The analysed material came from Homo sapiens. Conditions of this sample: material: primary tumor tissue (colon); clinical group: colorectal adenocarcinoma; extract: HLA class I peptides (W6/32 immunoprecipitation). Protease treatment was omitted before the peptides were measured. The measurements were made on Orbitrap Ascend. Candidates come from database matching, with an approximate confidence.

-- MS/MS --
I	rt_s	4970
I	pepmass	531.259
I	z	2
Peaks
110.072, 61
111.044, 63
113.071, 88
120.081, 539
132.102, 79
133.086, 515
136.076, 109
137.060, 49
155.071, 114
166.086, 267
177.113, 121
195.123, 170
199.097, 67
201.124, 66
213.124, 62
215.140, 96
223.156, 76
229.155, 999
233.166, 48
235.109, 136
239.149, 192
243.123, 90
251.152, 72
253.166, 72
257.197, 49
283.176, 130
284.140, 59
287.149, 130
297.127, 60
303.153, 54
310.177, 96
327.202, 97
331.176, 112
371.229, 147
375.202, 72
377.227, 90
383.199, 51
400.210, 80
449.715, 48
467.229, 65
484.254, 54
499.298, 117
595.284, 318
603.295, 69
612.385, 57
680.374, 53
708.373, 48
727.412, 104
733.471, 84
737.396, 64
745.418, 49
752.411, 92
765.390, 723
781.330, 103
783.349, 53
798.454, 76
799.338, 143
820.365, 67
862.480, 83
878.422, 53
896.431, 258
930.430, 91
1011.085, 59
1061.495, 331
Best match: DFGKFLGMF [60%] / HITDQIGMF [20%]
What each peak is, taking the likeliest candidate: imm(F) at 120.081; y1 at 166.086; a2 at 235.109; y2 at 297.127; b7^2+ at 383.199; y7^2+ at 400.210; y4 at 467.229; b5 at 595.284; a6 at 680.374; b6 at 708.373; a7 at 737.396; b7 at 765.390; b8-H2O at 878.422; b8 at 896.431